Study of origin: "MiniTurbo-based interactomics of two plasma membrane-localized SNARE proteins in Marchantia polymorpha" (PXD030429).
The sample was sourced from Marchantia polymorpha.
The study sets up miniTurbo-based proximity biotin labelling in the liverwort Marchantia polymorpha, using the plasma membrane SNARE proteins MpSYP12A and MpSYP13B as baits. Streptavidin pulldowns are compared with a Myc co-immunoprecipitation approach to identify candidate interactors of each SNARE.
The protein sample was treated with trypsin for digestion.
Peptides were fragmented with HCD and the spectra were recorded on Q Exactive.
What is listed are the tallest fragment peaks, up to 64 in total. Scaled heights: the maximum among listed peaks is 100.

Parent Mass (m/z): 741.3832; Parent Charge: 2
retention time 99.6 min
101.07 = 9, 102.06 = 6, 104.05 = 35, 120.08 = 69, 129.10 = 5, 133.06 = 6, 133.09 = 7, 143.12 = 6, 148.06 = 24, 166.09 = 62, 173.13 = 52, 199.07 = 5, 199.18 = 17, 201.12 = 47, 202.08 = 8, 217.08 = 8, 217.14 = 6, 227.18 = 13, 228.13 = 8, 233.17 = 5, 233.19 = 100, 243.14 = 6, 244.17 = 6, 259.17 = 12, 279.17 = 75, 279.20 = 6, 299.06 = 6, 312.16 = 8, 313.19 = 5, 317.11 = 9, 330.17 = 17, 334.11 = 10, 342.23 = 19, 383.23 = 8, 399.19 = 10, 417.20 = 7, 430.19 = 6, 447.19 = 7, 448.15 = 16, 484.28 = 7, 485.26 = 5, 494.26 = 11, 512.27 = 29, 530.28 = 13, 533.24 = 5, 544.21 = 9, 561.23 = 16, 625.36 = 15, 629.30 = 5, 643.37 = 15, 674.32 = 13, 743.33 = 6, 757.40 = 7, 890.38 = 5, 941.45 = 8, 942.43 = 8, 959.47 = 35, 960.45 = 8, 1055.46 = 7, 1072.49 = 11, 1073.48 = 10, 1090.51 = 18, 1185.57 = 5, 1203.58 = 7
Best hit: SLESLLNSDMIIF
P(correct): 0.99
Modifications: none | Chemical formula: C66H108N14O22S | Calculated monoisotopic mass: 1480.7483 Da | Precursor error: +2.4 ppm | Explained intensity: 66% | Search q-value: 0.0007 | Protein's organism: Marchantia polymorpha | Peptide ends: one end was not made by the enzyme
Interpreted peaks: Imm-E = 102.06, Imm-M = 104.05, Imm-F = 120.08, y_1 = 166.09, a_2 = 173.13, int(ES-H2O) = 199.07, int(LL-CO) = 199.18, b_2 = 201.12, int(NS) = 202.08, int(ES) = 217.08, int(LL) = 227.18, int(LN) = 228.13, int(LE) = 243.14, y_2 = 279.17, b_3-H2O = 312.16, int(NSD) = 317.11, b_3 = 330.17, int(SDM) = 334.11, b_4-H2O = 399.19, b_4 = 417.20, int(LNSD) = 430.19, int(SDMI) = 447.19, int(NSDM) = 448.15, b_5-H2O = 512.27, b_5 = 530.28, b_6-H2O = 625.36, b_6 = 643.37, b_9-H2O = 941.45, b_9 = 959.47, b_10-H2O = 1072.49, b_10-NH3 = 1073.48, b_10 = 1090.51, b_11-H2O = 1185.57, b_11 = 1203.58